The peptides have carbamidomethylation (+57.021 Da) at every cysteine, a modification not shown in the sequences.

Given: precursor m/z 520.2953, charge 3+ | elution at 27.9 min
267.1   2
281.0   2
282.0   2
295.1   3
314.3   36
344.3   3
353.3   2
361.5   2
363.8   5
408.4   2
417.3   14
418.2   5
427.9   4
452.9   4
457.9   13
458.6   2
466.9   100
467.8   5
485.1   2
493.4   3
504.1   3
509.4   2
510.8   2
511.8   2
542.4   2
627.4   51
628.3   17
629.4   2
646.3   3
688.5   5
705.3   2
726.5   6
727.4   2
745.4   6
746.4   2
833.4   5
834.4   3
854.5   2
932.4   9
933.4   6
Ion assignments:
  466.9 b9++
  627.4 y5
  314.3 y5++
  628.3 y5 iso1
  417.3 b8++ or y3
  457.9 b9-H2O++
  932.4 b9
  726.5 y6
  933.4 b9 iso1
  363.8 y6++
  833.4 b8
  427.9 y7++
  344.3 b7-H2O++
  295.1 b3-H2O
  834.4 b8 iso1
  727.4 y6 iso1
  705.3 b7
  509.4 y8++
  854.5 y7
  542.4 b6
Proposed sequence: RVGGATYQVPIEIR, probability 90%
Mods: none
Formula: C69H115N21O20
Theoretical neutral mass: 1557.8627 Da
Mass error: +0.9 ppm
Matched intensity: 83%
Bonds covered: 4 of 13
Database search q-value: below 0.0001
Protein match: Small ribosomal subunit protein uS7 (rpsG, A0AAC9QSQ9)
Organism: Eubacterium limosum
Neutral mass: 1557.864 Da

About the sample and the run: Species of origin: Eubacterium limosum. Conditions of this sample: strain: ATCC 8486; genome: CP019962.1; material: cells; treatment: gamma-butyrobetaine as growth substrate; dose: 50 mM; medium: defined anaerobic low salt medium. The peptides come from proteins digested with trypsin. Acquired on Orbitrap Fusion. Fragment m/z values are accurate only to about 0.5.